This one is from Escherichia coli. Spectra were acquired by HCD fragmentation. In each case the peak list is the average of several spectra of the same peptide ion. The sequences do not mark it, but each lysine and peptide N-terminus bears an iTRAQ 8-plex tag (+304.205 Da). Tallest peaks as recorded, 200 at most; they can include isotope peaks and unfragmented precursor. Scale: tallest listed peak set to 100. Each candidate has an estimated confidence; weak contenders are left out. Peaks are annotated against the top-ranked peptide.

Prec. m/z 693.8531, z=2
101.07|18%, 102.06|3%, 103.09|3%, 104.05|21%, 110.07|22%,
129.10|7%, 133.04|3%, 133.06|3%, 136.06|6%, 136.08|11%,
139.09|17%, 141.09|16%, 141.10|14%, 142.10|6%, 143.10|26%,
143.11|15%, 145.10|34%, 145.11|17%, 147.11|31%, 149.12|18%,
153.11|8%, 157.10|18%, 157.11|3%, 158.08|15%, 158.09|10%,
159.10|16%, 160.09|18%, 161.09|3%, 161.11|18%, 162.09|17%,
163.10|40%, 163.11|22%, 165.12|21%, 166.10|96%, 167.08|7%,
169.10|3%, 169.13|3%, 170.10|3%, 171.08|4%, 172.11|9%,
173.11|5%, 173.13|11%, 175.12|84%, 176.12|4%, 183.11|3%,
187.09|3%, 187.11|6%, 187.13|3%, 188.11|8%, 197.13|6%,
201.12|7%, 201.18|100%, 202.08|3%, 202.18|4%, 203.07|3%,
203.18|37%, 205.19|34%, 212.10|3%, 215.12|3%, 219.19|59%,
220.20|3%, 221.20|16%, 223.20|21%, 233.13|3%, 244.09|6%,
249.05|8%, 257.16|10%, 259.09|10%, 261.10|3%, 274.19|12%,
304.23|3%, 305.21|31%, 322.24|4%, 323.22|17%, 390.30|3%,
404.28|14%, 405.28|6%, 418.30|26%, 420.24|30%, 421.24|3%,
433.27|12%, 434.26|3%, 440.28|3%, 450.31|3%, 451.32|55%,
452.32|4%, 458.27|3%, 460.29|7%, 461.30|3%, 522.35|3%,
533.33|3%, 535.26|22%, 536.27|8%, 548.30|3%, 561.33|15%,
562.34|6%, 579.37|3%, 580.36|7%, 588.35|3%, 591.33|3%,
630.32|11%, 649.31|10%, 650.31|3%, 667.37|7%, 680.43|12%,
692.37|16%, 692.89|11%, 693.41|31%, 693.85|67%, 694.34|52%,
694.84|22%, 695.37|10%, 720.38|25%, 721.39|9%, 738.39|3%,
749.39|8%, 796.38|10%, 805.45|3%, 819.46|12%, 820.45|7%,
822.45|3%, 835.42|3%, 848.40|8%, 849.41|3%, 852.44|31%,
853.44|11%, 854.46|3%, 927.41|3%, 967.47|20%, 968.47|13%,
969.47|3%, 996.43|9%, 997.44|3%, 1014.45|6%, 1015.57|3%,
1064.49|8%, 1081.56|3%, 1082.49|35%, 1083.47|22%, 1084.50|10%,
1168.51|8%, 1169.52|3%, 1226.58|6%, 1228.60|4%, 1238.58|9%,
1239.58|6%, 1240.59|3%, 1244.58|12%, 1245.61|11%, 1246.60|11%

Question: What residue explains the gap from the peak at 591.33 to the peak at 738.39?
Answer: The step is 147.06; phenylalanine (F) has residue mass 147.07 and matches it.

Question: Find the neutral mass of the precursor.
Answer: 1385.692 Da, which is the difference m/z − 1.00728 multiplied by 2.

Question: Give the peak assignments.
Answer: {"175.12": "y1+", "274.19": "y2+", "460.29": "y4+", "591.33": "y5+", "738.39": "y6+", "852.44": "y7+", "967.47": "y8+", "420.24": "b1+", "535.26": "b2+", "649.31": "b3+", "796.38": "b4+", "927.41": "b5+", "1014.45": "b6+", "157.11": "y1-H2O+", "158.09": "y1-NH3+", "257.16": "y2-NH3+", "720.38": "y6-H2O+", "835.42": "y7-NH3+", "996.43": "b6-H2O+", "693.85": "prec++", "104.05": "imm M", "305.21": "intact tag", "176.12": "y1+ iso1", "421.24": "b1+ iso1", "461.30": "y4+ iso1", "536.27": "b2+ iso1", "650.31": "b3+ iso1", "721.39": "y6-H2O+ iso1", "853.44": "y7+ iso1", "968.47": "y8+ iso1", "969.47": "y8+ iso2", "997.44": "b6-H2O+ iso1"}

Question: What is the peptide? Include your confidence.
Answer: DDNFMSVVR (0.99)

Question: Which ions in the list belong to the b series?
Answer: b1, b2, b3, b4, b5 and b6.

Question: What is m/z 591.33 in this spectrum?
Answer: At m/z 591.33 the ion is y5+, which denotes the last 5 residues (MSVVR), charge 1+.

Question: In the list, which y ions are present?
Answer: y1, y2, y4, y5, y6, y7 and y8.